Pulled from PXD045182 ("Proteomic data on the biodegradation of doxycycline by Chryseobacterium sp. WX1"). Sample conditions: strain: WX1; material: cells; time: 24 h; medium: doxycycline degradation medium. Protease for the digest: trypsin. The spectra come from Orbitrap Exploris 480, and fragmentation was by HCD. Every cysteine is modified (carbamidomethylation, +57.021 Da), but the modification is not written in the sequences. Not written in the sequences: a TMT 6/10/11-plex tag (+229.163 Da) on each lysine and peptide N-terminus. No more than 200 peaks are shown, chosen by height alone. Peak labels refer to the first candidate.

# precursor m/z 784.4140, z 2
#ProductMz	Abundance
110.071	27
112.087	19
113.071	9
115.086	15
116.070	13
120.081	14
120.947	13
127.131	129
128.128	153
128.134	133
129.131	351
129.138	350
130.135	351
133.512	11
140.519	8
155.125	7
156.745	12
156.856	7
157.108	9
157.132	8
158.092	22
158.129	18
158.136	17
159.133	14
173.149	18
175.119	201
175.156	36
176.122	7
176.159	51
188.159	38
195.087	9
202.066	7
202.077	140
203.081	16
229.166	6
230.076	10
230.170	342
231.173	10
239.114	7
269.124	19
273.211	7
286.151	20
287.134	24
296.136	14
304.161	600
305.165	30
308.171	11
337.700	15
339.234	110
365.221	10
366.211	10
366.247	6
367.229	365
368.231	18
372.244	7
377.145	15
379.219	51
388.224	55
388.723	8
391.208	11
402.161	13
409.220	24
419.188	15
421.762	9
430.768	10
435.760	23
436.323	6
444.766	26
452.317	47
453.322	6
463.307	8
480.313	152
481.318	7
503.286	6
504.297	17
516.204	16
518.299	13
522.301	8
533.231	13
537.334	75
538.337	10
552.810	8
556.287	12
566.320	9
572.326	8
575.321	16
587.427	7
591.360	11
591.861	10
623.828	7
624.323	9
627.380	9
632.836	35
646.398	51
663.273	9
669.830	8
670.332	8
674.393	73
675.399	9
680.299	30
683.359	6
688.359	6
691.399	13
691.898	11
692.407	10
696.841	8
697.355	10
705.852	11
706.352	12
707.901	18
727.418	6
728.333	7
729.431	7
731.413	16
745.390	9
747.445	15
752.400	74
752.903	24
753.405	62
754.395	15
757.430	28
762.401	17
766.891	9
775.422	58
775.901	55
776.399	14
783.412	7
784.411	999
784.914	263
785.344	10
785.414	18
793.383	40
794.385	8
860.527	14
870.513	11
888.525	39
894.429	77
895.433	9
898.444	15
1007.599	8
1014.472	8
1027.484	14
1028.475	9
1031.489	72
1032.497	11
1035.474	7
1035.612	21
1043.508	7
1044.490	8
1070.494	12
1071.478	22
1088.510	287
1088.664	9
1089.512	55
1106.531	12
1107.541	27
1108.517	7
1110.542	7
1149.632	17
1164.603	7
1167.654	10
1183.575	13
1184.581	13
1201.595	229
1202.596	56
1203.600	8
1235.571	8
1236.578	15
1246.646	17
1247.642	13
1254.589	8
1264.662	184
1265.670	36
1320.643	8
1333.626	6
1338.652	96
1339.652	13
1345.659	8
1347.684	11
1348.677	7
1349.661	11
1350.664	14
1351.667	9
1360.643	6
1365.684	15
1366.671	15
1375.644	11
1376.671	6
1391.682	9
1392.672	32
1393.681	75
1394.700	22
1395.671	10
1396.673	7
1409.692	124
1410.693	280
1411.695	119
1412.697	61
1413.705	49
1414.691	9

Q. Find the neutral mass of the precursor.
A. (m/z − 1.00728) × 2 = 1566.813 Da.

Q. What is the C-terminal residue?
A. Arginine [R].

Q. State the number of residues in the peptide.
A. Its length is 11 residues.

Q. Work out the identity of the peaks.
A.
* 175.119 = y1
* 304.161 = y2
* 419.188 = y3
* 533.231 = y4
* 680.299 = y5
* 793.383 = y6
* 894.429 = y7
* 1031.489 = y8
* 1088.510 = y9
* 1201.595 = y10
* 367.229 = b1
* 480.313 = b2
* 537.334 = b3
* 674.393 = b4
* 388.224 = b5^2
* 888.525 = b6
* 444.766 = b6^2
* 518.299 = b7^2
* 1149.632 = b8
* 575.321 = b8^2
* 1264.662 = b9
* 632.836 = b9^2
* 697.355 = b10^2
* 157.108 = y1-H2O
* 158.092 = y1-NH3
* 286.151 = y2-H2O
* 287.134 = y2-NH3
* 402.161 = y3-NH3
* 516.204 = y4-NH3
* 663.273 = y5-NH3
* 1014.472 = y8-NH3
* 1070.494 = y9-H2O
* 1071.478 = y9-NH3
* 1183.575 = y10-H2O
* 757.430 = b5-H2O
* 379.219 = b5-H2O^2
* 870.513 = b6-H2O
* 435.760 = b6-H2O^2
* 566.320 = b8-H2O^2
* 1246.646 = b9-H2O
* 623.828 = b9-H2O^2
* 624.323 = b9-NH3^2
* 1376.671 = b10-NH3
* 339.234 = a1
* 452.317 = a2
* 646.398 = a4
* 860.527 = a6
* 775.901 = p-NH3^2
* 784.411 = p^2
* 195.087 = internal GH
* 230.076 = internal ND
* 239.114 = internal HT
* 296.136 = internal GHT
* 308.171 = internal IGH
* 377.145 = internal FND
* 409.220 = internal IGHT
* 110.071 = immonium H
* 112.087 = immonium R-NH3
* 120.081 = immonium F
* 230.170 = whole tag
* 127.131 = reporter
* 128.128 = reporter
* 128.134 = reporter
* 129.131 = reporter
* 129.138 = reporter
* 130.135 = reporter
* 176.122 = y1 13C
* 231.173 = whole tag 13C
* 305.165 = y2 13C
* 368.231 = b1 13C
* 388.723 = b5^2 13C
* 453.322 = a2 13C
* 481.318 = b2 13C
* 538.337 = b3 13C
* 675.399 = b4 13C
* 776.399 = p-NH3^2 13C
* 784.914 = p^2 13C
* 785.414 = p^2 13C2
* 794.385 = y6 13C
* 895.433 = y7 13C
* 1032.497 = y8 13C
* 1089.512 = y9 13C
* 1184.581 = y10-H2O 13C
* 1202.596 = y10 13C
* 1203.600 = y10 13C2
* 1247.642 = b9-H2O 13C
* 1265.670 = b9 13C

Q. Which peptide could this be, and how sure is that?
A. HIGHTLFNDER (confident, 99%)